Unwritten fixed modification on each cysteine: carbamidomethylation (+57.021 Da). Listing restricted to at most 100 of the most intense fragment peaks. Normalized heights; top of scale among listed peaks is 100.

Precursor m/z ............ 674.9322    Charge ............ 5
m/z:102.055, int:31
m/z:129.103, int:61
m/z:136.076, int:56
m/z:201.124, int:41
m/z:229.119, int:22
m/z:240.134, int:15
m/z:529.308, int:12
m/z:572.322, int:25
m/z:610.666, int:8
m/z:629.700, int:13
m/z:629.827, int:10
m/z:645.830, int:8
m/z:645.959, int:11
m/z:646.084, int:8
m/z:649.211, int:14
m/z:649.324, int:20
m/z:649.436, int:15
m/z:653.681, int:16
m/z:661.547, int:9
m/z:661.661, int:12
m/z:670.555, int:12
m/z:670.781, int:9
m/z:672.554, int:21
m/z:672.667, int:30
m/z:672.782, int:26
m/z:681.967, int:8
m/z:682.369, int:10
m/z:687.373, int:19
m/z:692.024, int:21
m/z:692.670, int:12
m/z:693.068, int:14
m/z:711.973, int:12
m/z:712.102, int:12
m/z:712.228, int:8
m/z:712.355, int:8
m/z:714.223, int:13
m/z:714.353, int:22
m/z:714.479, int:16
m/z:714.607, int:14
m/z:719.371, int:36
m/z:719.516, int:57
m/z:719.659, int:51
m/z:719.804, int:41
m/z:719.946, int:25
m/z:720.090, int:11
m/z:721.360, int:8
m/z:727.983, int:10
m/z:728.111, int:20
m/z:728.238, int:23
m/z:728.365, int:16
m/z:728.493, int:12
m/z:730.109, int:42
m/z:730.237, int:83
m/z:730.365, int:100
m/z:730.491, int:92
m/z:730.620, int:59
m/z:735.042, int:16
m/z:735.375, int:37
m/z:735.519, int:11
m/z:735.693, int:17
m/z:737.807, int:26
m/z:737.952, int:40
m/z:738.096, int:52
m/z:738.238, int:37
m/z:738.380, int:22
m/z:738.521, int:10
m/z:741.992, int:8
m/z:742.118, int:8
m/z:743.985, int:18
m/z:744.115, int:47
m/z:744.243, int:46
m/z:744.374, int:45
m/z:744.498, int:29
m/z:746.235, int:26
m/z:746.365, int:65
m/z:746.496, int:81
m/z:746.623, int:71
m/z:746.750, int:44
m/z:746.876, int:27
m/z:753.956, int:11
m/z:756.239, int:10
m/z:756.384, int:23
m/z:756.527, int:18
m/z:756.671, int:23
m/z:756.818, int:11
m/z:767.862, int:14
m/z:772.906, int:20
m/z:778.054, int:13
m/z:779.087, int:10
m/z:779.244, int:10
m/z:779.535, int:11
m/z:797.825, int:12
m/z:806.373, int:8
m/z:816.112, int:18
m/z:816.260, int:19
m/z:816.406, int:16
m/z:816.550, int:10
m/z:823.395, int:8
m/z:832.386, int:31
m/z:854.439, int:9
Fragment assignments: 129.103 [y1-H2O] | 136.076 [imm. Y] | 201.124 [y4-NH3^2+] | 102.055 [imm. E] | 832.386 [b14^2+] | 772.906 [y15^2+] | 687.373 [y13^2+] | 767.862 [b13^2+] | 682.369 [y6] | 854.439 [y16^2+] | 806.373 [b7]
Likeliest peptide: KVDEYGNVERQTDEYGNPVHATSVTYVATK
Certainty: possible
Neutral mass: 3369.625 Da

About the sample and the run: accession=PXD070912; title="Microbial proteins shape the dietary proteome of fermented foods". Recorded for this sample: material: tempeh; extract: SDS lysate, S-Trap tryptic peptides. The enzyme used for digestion was trypsin. Instrument: Orbitrap Exploris 480; fragmentation: HCD.